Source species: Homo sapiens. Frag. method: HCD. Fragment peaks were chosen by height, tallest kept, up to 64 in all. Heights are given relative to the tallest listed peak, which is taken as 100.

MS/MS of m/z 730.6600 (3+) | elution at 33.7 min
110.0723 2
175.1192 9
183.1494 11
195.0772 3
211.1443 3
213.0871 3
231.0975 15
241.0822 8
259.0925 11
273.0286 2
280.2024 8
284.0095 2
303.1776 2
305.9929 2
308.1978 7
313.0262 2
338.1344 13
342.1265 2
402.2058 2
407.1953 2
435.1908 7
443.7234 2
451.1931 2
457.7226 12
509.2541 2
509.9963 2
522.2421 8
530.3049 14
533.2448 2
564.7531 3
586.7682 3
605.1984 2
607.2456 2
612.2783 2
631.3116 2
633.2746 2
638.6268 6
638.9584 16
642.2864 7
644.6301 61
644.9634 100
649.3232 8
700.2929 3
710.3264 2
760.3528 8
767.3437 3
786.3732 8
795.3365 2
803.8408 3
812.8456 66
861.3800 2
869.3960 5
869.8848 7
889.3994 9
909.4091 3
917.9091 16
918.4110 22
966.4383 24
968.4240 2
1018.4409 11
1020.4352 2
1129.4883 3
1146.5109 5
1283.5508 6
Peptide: EEPPLPEDHQEEDDNLQR (confidence 99%)
Elemental formula: C90H136N26O38
Calculated mass: 2188.9509 Da
Matched intensity: 80%
Backbone bonds with an ion: 12 of 17
From protein: Evolutionarily conserved signaling intermediate in Toll pathway, mitochondrial (ECSIT, Q9BQ95)
Residues: 408-425
Organism: Homo sapiens
Measured neutral mass: 2188.958 Da
Residues whose order the peaks leave open: P6-D8, N15-L16
Fragment ions:
  110.0723 imm(H)
  175.1192 y1
  183.1494 int PL-CO
  211.1443 int PL
  231.0975 a2
  241.0822 b2-H2O
  259.0925 b2
  303.1776 y2
  308.1978 int PPL
  338.1344 b3-H2O
  435.1908 b4-H2O
  530.3049 y4
  564.7531 y9-H2O²⁺
  586.7682 b10²⁺
  607.2456 int PEDHQ
  612.2783 y15³⁺
  633.2746 y10-H2O²⁺
  642.2864 y10²⁺
  644.6301 y16³⁺
  644.9634 y16³⁺+i
  649.3232 int PPLPED
  760.3528 y6
  803.8408 y13-H2O²⁺
  812.8456 y13²⁺
  869.3960 y14²⁺
  889.3994 y7
  909.4091 y15-NH3²⁺
  917.9091 y15²⁺
  918.4110 y15²⁺+i
  966.4383 y16²⁺
  1018.4409 y8
  1129.4883 y9-NH3
  1146.5109 y9
  1283.5508 y10